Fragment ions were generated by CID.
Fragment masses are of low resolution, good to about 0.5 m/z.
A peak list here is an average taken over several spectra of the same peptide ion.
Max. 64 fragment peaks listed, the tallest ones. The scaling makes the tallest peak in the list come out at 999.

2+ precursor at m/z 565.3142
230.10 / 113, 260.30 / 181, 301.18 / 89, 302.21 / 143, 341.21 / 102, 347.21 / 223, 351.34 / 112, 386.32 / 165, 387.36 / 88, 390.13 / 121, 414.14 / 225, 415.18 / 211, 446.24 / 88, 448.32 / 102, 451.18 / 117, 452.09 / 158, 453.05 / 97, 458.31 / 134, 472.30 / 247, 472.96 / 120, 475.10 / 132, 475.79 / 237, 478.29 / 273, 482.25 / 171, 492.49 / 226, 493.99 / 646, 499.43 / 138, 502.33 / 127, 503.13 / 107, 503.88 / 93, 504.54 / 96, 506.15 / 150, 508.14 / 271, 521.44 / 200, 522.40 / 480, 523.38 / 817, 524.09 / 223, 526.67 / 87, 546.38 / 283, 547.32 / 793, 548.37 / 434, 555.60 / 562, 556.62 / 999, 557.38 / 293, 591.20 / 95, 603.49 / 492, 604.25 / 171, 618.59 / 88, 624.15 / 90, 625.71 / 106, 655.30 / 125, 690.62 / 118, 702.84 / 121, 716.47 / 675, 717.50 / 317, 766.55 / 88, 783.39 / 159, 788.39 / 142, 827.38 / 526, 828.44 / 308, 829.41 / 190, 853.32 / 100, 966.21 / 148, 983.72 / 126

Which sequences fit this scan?
GENILQQSLK
Posterior probability: 99%

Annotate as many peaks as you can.
y2: 260.30
b3: 301.18
y5²⁺: 302.21
y3: 347.21
b4: 414.14
y8²⁺: 472.30
y4: 475.10
precursor-H2O²⁺: 556.62
y5: 603.49
b6: 655.30
y6: 716.47
y6 M+1: 717.50
b7: 783.39
b8-NH3: 853.32